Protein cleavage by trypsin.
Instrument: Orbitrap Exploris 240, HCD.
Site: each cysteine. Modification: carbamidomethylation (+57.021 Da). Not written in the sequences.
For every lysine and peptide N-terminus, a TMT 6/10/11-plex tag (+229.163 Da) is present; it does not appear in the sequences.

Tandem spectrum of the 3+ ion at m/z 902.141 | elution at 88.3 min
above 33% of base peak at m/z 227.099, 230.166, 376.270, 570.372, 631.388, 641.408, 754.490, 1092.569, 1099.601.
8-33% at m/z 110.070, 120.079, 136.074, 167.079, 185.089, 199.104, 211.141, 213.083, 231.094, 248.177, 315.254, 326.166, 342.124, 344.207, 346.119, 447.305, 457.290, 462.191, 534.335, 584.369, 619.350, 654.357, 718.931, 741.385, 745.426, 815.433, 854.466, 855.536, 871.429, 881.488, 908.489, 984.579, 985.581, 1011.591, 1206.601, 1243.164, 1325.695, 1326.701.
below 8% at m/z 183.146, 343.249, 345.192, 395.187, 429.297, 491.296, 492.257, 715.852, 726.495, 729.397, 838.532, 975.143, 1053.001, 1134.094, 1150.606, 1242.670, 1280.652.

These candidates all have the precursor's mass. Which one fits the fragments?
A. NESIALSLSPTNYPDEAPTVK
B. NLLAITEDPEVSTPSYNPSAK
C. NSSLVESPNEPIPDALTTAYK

Candidate B: NLLAITEDPEVSTPSYNPSAK.

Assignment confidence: 99%
Peak assignments: 376.270 y1; 447.305 y2; 534.335 y3; 631.388 y4; 745.426 y5; 908.489 y6; 1092.569 y8; 1280.652 y10; 344.207 b1; 457.290 b2; 570.372 b3; 641.408 b4; 754.490 b5; 855.536 b6; 984.579 b7; 1099.601 b8; 1325.695 b10; 429.297 a2; 726.495 a5; 167.079 int(PS-H2O); 185.089 int(PS); 199.104 int(TP); 213.083 int(DP); 227.099 int(PE); 231.094 int(TE); 326.166 int(PEV); 342.124 int(EDP); 346.119 int(TED); 462.191 int(PSYN); 136.074 immonium Y; 230.166 tag ion; 985.581 b7+i; 1326.701 b10+i